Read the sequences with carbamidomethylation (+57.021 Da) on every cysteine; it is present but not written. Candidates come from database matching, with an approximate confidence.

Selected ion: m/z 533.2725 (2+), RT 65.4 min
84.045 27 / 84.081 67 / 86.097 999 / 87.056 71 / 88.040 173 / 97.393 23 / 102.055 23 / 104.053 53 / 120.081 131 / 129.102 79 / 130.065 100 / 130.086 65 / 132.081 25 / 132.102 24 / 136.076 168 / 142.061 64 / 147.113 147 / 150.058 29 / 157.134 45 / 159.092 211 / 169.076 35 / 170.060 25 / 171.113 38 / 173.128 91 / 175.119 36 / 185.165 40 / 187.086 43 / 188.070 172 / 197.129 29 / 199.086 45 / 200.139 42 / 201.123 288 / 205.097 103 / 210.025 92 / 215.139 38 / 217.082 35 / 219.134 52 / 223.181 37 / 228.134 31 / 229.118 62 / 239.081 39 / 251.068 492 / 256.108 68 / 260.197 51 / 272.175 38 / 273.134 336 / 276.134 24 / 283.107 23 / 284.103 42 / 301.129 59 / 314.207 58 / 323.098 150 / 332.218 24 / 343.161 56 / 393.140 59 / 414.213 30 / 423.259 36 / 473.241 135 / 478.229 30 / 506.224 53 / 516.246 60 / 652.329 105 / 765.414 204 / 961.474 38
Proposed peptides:
1. NWINDYIK, probability 98%
Mods: none; Elemental formula: C50H72N12O14; Precursor error: +1.3 ppm; Bond coverage: 5 of 7; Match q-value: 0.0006; Source protein: NIPSNAP domain-containing protein (PLOB_00043321, A0ABN8PJP7)
Labelled peaks:
84.045 27 ? / 84.081 67 imm K-NH3 / 86.097 999 imm L/I / 87.056 71 a1 / 88.040 173 imm D / 97.393 23 ? / 102.055 23 ? / 104.053 53 ? / 120.081 131 ? / 129.102 79 y1-H2O / 130.065 100 ? / 130.086 65 y1-NH3 / 132.081 25 ? / 132.102 24 ? / 136.076 168 imm Y / 142.061 64 ? / 147.113 147 y1 / 150.058 29 ? / 157.134 45 ? / 159.092 211 imm W / 169.076 35 ? / 170.060 25 ? / 171.113 38 ? / 173.128 91 ? / 175.119 36 ? / 185.165 40 ? / 187.086 43 ? / 188.070 172 ? / 197.129 29 ? / 199.086 45 ? / 200.139 42 IN-CO internal / 201.123 288 ? / 205.097 103 ? / 210.025 92 ? / 215.139 38 ? / 217.082 35 ? / 219.134 52 ? / 223.181 37 ? / 228.134 31 IN internal / 229.118 62 ? / 239.081 39 ? / 251.068 492 ? / 256.108 68 ? / 260.197 51 y2 / 272.175 38 ? / 273.134 336 a2 / 276.134 24 ? / 283.107 23 ? / 284.103 42 b2-NH3 / 301.129 59 b2 / 314.207 58 ? / 323.098 150 ? / 332.218 24 ? / 343.161 56 IND internal / 393.140 59 NDY internal / 414.213 30 b3 / 423.259 36 y3 / 473.241 135 ? / 478.229 30 ? / 506.224 53 INDY internal / 516.246 60 ? / 652.329 105 y5 / 765.414 204 y6 / 961.474 38 ?

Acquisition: The origin of the sample is Porites lobata. Sample details: material: coral fragment; extract: host S9 post-mitochondrial protein fraction, tryptic digest. Digestion of the proteins employed trypsin. Fragmentation by HCD; spectra measured on Q Exactive.